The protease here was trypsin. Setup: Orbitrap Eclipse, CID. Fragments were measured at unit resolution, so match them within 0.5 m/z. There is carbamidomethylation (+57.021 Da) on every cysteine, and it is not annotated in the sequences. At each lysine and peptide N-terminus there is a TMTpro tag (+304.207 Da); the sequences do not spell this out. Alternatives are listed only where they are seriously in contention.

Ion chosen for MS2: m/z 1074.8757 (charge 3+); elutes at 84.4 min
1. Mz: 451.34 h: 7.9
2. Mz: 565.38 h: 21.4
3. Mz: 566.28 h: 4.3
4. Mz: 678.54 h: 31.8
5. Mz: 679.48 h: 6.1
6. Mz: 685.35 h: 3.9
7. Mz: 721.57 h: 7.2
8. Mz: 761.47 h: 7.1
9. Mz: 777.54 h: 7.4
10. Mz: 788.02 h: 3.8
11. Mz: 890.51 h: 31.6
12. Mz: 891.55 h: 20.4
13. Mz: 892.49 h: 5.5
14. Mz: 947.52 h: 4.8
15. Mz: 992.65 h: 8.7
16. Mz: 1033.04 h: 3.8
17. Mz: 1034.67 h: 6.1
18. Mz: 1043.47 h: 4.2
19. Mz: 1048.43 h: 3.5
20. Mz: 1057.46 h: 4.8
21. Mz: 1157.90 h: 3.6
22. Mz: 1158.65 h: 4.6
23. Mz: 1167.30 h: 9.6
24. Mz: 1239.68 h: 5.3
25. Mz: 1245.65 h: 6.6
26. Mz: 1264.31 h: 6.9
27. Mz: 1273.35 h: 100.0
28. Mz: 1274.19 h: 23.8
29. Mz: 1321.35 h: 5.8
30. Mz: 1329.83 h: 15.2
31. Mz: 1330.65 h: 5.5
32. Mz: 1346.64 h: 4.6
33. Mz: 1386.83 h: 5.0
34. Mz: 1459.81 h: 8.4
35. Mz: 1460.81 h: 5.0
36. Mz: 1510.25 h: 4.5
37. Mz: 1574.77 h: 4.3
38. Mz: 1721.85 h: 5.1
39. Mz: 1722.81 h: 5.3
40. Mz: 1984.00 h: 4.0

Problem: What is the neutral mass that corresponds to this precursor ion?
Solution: 3221.605 Da, calculated as (m/z − 1.00728) × 3.

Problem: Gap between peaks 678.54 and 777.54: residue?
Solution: A residue mass of 99.07, that of valine (V), matches the observed gap of 99.00.

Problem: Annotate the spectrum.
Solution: 451.34 is y1 +K; 565.38 is y2 +N; 678.54 is y3 +I; 777.54 is y4 +V; 891.55 is y5 +N; 992.65 is y6 +T; 1239.68 is y8 +CS; 1167.30 is y17++; 761.47 is b4; 890.51 is b5 +E; 1245.65 is b8 +PEE; 1459.81 is b10 +TL; 1574.77 is b11 +D; 788.02 is b11++; 1721.85 is b12 +F; 1984.00 is b14 +DF; 1273.35 is b19++; 1329.83 is b20++ +I; 1264.31 is b19-H2O++; 566.28 is y2 isotope; 679.48 is y3 isotope; 892.49 is y5 isotope; 1460.81 is b10 isotope; 1722.81 is b12 isotope

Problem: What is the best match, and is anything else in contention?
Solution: INTQEPEETLDFDFCSTNVINK
Confidence: very strong

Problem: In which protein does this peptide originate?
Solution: Cell cycle checkpoint protein RAD1 (RAD1, O60671), residues 134 to 155.

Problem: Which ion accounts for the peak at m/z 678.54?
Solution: m/z 678.54, ion y3, the last 3 residues (INK), charge 1+.

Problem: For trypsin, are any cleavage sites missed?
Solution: None.

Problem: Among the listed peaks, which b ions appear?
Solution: b4, b5, b8, b10, b11, b12, b14, b19 and b20.